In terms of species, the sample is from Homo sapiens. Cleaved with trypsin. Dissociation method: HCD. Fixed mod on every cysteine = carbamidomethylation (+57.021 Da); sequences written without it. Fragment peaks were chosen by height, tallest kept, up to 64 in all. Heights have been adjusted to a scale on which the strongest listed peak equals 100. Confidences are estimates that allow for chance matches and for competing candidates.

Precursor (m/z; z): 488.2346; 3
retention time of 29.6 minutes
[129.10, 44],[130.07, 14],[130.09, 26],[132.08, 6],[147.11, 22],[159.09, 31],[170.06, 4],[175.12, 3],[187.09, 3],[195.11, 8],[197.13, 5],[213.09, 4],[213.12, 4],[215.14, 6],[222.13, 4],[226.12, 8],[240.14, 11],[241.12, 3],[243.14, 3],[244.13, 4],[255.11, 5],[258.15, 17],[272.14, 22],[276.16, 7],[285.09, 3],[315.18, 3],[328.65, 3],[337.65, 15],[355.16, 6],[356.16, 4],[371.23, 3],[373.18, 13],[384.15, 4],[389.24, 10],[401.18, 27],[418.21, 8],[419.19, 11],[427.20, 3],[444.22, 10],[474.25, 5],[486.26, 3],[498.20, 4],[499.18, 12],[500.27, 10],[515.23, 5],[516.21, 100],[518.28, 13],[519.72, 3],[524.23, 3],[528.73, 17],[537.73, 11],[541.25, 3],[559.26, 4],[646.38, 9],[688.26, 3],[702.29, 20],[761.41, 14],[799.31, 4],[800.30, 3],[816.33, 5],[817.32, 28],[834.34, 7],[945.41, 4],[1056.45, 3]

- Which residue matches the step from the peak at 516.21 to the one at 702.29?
  Subtraction gives 186.08, which matches the residue mass of tryptophan (W) (186.08).

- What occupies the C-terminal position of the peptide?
  It is lysine (K).

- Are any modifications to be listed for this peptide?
  Yes, the peptide has deamidation on N4.

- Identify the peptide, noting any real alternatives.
  RDEN[Deamidated]WDKEIEK
Certainty: high

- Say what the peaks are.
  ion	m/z
y1-H2O	129.10
y1-NH3	130.09
y1	147.11
W immonium	159.09
internal EI-CO	215.14
internal EI	243.14
internal DK	244.13
b2-NH3	255.11
y2-H2O	258.15
b2	272.14
y2	276.16
y5-NH3++	315.18
y3-H2O	371.23
a3	373.18
b3-NH3	384.15
y3	389.24
b3	401.18
y7++	474.25
internal DKEI	486.26
b4-H2O	498.20
b4-NH3	499.18
y4-H2O	500.27
b4	516.21
y4	518.28
b8-H2O++	528.73
b8++	537.73
internal WDKE	559.26
y5	646.38
b5	702.29
y6	761.41
b6-H2O	799.31
b6-NH3	800.30
b6	817.32
b7	945.41
b8-H2O	1056.45

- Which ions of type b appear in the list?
  b2, b3, b4, b5, b6, b7 and b8.

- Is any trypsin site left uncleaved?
  Cleavage did not occur after R1 and K7; the total is 2.

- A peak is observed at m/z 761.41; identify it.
  Peak at m/z 761.41, assigned y6: the last 6 residues (DKEIEK), charge 1+.